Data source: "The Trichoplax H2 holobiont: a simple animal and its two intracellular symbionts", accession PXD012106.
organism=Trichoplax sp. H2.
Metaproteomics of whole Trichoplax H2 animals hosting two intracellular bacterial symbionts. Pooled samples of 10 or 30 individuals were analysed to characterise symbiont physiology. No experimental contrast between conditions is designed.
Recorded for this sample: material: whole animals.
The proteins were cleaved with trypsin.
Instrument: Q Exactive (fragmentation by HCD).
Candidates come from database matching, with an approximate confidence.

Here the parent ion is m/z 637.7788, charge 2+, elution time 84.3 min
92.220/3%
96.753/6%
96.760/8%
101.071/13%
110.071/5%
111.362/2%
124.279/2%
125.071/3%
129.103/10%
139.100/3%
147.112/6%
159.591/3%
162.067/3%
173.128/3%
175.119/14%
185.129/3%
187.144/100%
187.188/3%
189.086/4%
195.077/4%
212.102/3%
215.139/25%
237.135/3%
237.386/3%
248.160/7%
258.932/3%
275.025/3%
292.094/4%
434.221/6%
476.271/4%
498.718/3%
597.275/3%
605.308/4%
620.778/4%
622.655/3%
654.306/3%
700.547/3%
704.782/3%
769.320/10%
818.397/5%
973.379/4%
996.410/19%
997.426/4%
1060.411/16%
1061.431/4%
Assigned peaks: y1 +R at 175.12, y3 +C(+57.02)V at 434.22, y4 +Y at 597.28, y5 +G at 654.31, y6 +D at 769.32, y8 +GM(+15.99) at 973.38, y9 +S at 1060.41, b2 +TL at 215.14, y9-CH4SO at 996.41, a2 at 187.14, internal SGM(+15.99) at 292.09
Top hit: TLSGM(+15.99)DGYC(+57.02)VR
Posterior probability: 99%
Lower-ranked matches: none
Monoisotopic mass: 1273.5431 Da
Mass error: -0.0 ppm
Explained intensity: 59%
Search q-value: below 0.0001
Neutral mass: 1273.543 Da
Order not fixed by the main ion series: T1-L2, G4-M5, C9-V10